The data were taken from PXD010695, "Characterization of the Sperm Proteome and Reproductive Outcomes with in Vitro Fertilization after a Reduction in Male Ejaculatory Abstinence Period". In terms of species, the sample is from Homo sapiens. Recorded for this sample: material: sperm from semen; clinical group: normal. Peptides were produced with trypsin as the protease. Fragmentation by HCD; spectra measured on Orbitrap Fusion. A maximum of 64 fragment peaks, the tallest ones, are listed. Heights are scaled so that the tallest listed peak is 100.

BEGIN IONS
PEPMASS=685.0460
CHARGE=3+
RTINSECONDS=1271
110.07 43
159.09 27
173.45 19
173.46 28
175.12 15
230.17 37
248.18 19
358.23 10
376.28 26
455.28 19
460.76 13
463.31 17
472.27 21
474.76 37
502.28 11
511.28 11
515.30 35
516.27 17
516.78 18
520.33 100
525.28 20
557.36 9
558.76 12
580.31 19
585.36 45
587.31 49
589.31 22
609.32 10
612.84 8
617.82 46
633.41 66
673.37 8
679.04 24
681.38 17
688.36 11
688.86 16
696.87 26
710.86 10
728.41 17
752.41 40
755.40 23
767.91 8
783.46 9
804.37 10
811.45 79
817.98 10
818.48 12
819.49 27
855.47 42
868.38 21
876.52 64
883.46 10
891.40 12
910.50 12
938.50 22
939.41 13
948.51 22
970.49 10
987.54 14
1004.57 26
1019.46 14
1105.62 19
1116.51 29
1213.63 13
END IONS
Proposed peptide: (+229.16)-QNLPEHTQGWLGSK(+229.16) (confidence 99%)
Modifications: a TMT 6/10/11-plex tag on the N-terminus and a TMT 6/10/11-plex tag on K14
Elemental formula: C86[13C]8H147N23[15N]2O26
Order not shown by the fragments: P4-E5
Explained peaks: y3 = 520.33 | b5 = 811.45 | y4 = 633.41 | y6 = 876.52 | b9++ = 617.82 | b3 = 585.36 | immonium H = 110.07 | tag ion = 230.17 | b6++ = 474.76 | immonium W = 159.09 | y5 = 819.49 | y7 = 1004.57 | y1 = 376.28 | p-H2O+++ = 679.04 | b6 = 948.51 | b8++ = 589.31 | b2 = 472.27 | b7++ = 525.28 | y8 = 1105.62 | b8-H2O++ = 580.31 | b7-H2O++ M+1 = 516.78 | b7-H2O++ = 516.27 | y2 = 463.31 | y7-NH3 = 987.54 | b10++ = 710.86 | b9-NH3++ = 609.32 | b1 = 358.23 | a3 = 557.36 | a5 = 783.46 | y9-H2O++ = 612.84